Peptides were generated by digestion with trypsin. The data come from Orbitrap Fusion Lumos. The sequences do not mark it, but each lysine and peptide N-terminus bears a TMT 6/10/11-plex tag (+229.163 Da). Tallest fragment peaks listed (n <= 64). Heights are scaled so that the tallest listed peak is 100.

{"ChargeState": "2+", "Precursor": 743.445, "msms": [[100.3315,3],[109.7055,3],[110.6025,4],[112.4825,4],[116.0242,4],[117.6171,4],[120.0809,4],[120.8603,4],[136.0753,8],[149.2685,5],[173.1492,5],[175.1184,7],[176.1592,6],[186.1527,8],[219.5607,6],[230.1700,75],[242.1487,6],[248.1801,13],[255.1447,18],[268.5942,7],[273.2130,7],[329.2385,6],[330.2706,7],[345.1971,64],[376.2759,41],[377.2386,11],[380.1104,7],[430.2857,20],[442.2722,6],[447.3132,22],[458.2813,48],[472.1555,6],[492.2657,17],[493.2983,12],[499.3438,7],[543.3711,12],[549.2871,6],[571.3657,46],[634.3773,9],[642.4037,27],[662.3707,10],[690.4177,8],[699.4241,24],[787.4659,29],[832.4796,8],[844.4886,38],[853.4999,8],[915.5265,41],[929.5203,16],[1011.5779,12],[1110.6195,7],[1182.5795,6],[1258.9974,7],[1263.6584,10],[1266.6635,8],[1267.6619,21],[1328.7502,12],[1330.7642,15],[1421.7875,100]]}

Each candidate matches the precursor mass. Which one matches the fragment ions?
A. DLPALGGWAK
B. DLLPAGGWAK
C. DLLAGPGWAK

DLLAGPGWAK, choice C. Number of matched b and y ions: 7 for A, 9 for B and 13 for C.

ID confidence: high, 99%
Peak identities: 230.1700 [whole tag], 242.1487 [internal LAG], 345.1971 [b1], 376.2759 [y1], 430.2857 [a2], 447.3132 [y2], 458.2813 [b2], 543.3711 [a3], 571.3657 [b3], 642.4037 [b4], 690.4177 [y4], 699.4241 [b5], 787.4659 [y5], 844.4886 [y6], 853.4999 [b7], 915.5265 [y7], 1011.5779 [y8-NH3], 1110.6195 [b9]